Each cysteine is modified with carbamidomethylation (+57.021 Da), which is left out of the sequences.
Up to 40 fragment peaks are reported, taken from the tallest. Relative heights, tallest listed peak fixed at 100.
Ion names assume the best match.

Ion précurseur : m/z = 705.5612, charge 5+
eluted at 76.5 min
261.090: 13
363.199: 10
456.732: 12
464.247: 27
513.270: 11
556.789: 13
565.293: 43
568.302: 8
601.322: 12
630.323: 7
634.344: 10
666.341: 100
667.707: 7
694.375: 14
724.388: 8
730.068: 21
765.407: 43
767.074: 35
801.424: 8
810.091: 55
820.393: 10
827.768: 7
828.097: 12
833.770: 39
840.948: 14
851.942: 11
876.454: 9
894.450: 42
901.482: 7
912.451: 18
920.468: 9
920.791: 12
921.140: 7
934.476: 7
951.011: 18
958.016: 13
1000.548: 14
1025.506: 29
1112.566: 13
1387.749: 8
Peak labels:
| m/z | ion |
|---|---|
| 363.199 | y3 |
| 464.247 | y4 |
| 565.293 | y5 |
| 666.341 | y6 |
| 765.407 | y7 |
| 894.450 | y8 |
| 1025.506 | y9 |
| 912.451 | b9 |
| 456.732 | b9^2 |
| 513.270 | b10^2 |
| 1112.566 | b11 |
| 556.789 | b11^2 |
| 851.942 | b16^2 |
| 568.302 | b16^3 |
| 901.482 | b17^2 |
| 601.322 | b17^3 |
| 951.011 | b18^2 |
| 634.344 | b18^3 |
| 1000.548 | b19^2 |
| 724.388 | b22^3 |
| 767.074 | b23^3 |
| 810.091 | b24^3 |
| 833.770 | b25^3 |
| 920.468 | b27^3 |
| 261.090 | int(ME) |
Leading candidate: TDRPVNSAALSPIKDHVVVGGGQEAMEVTTTSTR 99%
Theoretical neutral mass: 3522.7737 Da
Precursor mass error: -1.1 ppm
Share of listed intensity explained: 79%
Protein match: Eukaryotic translation initiation factor 3 subunit I (v1g239264, A7RM20)
Position in protein: 224-257
Taxon: Nematostella vectensis
Precursor neutral mass: 3522.770 Da

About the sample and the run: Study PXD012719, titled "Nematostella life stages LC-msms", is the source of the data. Sample species: Nematostella vectensis. Proteolysis was carried out with trypsin. Recorded with HCD fragmentation (instrument: Q Exactive).